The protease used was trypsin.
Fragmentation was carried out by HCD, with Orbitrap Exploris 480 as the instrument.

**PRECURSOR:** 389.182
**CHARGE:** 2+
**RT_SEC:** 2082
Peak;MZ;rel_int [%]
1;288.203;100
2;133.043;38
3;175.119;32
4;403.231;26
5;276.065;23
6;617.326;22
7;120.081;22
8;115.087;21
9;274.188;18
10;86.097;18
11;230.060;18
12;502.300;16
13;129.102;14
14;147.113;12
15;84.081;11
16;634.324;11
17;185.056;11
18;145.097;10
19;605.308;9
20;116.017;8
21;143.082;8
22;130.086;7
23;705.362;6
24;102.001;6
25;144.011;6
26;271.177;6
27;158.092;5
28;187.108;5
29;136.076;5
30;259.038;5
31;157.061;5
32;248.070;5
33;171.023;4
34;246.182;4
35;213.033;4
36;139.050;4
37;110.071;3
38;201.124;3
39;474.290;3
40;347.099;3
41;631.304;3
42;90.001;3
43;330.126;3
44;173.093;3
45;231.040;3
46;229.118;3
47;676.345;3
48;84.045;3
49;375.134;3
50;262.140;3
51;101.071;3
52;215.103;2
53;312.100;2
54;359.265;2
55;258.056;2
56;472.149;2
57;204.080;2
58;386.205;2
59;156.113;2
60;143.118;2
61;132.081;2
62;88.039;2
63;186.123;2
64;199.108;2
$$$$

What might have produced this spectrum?
C(cam)DAANVK
Assignment confidence: 99%
Alternatives: none in contention

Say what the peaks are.
imm. K-NH3: 84.081
imm. D: 88.039
y1-H2O: 129.102
y1-NH3: 130.086
a1: 133.043
y1: 147.113
y2: 246.182
a2: 248.070
b2-H2O: 258.056
b2: 276.065
b3: 347.099
y5: 502.300
y6: 617.326